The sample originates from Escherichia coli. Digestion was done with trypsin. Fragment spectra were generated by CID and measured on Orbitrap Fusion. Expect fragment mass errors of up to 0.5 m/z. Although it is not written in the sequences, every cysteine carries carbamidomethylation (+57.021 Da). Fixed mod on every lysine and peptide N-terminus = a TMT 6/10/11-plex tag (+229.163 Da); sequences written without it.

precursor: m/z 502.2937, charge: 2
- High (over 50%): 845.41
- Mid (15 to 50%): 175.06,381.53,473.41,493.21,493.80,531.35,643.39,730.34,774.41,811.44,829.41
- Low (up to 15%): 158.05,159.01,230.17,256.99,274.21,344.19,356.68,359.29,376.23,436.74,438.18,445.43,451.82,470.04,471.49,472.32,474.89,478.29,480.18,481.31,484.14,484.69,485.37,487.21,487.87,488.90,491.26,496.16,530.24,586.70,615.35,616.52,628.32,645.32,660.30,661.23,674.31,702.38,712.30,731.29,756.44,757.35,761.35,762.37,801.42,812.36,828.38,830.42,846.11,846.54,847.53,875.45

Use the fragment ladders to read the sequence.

Converting the precursor at m/z 502.2937 (2+) to neutral mass gives 1002.573 Da.

y series | from C-terminus | start H2O + H+ (19.018):
y1 175.06: +156.04 = R
y2 274.21: +99.15 = V
y? 531.35: +257.14 = possibly A + W, or C(+57.02) + P, or E + Q, or R + T
y? 660.30: +128.95 = E
Delta mass, final y ion to intact peptide (MH+): 343.28 = N with the terminal +229.16

b-ion ladder, read starting at the N-terminus, from a single proton (1.007):
b1 344.19: +343.18 = N with the terminal +229.16
b2 473.41: +129.22 = E
b3 530.24: +56.83 = G
b4 643.39: +113.15 = L/I
b5 730.34: +86.95 = S
b6 829.41: +99.07 = V
Mass difference, last b ion to MH+ minus H2O: 156.16 = R

For the matched peptide, NEGISVR, the calculated mass is 1002.566 Da. The mass differences alone cannot distinguish L from I.

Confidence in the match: 98%
Interpreted peaks: y5 531.35 | b2 473.41 | b5 730.34 | b4 643.39 | b6 829.41 | parent-H2O(2+) 493.21 | y1 175.06 | b6-H2O 811.44 | b5-H2O 712.30 | b1 344.19 | b3 530.24 | y6 660.30 | a4 615.35 | a6 801.42 | y1-NH3 158.05 | b5 iso1 731.29 | b6 iso1 830.42 | y2 274.21 | a5 702.38 | y6 iso1 661.23